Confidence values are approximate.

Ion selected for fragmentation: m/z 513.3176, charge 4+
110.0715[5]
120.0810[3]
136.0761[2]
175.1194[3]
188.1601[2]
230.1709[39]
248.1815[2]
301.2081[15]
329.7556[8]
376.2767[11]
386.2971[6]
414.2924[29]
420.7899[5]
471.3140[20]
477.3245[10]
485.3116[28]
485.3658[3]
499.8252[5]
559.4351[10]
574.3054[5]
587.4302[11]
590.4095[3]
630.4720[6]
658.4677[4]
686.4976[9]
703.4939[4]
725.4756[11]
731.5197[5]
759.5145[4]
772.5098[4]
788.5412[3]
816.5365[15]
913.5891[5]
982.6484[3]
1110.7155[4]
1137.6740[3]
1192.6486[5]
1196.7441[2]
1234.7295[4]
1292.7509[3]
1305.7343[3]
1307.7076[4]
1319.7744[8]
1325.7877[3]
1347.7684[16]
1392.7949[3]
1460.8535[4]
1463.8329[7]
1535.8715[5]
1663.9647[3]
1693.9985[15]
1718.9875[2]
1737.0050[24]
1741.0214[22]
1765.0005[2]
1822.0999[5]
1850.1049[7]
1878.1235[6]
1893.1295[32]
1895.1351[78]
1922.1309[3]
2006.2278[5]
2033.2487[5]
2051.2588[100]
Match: [+229.1629]-LQFLFELPSRLTK[+229.1629] (90%)
Modifications: a TMT 6/10/11-plex tag on the N-terminus and a TMT 6/10/11-plex tag on K13
Formula: C92[13C]8H162N20[15N]2O23
Theoretical neutral mass: 2049.2392 Da
Error: +1.0 ppm
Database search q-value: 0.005
Protein: Vacuolar protein sorting-associated protein 51 homolog (VPS51, Q9UID3)
Protein's organism: Homo sapiens
Stretches of unproven order: L1-Q2, F3-R10
Peak labels: 230.1709 -> cleaved tag; 471.3140 -> b2; 376.2767 -> y1; 477.3245 -> y2; 1460.8535 -> b10; 590.4095 -> y3; 120.0810 -> immonium F

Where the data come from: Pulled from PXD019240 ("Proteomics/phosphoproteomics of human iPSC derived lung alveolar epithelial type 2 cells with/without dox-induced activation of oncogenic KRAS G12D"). The sample derives from Homo sapiens. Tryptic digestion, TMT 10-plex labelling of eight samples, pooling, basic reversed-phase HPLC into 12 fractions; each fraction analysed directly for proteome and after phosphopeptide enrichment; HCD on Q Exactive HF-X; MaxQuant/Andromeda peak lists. Sample conditions: strain: iPSC line with NKX2-1 GFP and SFTPC tdTomato reporters; material: iPSC-derived alveolar epithelial type 2 cells; genotype: doxycycline-inducible KRAS G12D in AAVS1; extract: whole proteome; tmt mix: doxycycline vs vehicle. The protease used was trypsin. Measurements were performed with Q Exactive HF-X as the instrument. Fragment peaks have been charge-reduced to 1+ wherever their charge could be determined.